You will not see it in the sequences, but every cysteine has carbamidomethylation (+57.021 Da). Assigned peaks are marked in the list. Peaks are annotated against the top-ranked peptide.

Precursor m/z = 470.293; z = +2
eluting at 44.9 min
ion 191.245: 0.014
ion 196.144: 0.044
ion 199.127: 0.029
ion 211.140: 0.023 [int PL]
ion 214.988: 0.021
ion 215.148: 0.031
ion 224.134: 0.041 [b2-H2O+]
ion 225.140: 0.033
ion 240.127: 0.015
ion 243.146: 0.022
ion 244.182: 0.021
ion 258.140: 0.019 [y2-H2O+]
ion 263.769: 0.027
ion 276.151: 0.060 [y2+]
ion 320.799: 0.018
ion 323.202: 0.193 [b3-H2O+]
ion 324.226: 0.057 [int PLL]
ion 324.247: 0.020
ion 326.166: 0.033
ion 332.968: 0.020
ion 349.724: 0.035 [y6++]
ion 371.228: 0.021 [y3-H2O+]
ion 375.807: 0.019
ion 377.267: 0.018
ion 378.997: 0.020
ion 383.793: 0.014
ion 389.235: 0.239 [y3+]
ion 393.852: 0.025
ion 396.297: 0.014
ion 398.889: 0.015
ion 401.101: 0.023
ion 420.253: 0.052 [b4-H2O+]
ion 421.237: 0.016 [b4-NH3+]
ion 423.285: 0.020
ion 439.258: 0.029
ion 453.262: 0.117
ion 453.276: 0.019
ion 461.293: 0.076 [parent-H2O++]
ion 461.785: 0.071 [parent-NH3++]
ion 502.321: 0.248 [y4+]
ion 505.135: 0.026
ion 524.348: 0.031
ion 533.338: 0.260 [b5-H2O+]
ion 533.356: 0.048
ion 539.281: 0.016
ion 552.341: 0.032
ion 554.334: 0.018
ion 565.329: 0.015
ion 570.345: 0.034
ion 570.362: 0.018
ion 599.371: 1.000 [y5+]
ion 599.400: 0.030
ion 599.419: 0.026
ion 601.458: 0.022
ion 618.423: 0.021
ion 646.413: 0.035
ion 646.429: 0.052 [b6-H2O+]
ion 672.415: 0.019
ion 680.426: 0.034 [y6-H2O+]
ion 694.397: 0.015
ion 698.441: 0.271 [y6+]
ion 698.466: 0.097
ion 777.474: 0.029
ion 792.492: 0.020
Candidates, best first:
- QIVPLLEK - very likely, 95%
Modified residues: none | Theoretical neutral mass: 938.5801 Da | Matched intensity: 69% | Backbone bonds with an ion: 5 of 7 | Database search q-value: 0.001 | Precursor neutral mass: 938.571 Da

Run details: The sample was taken from Homo sapiens. Digestion was done with trypsin.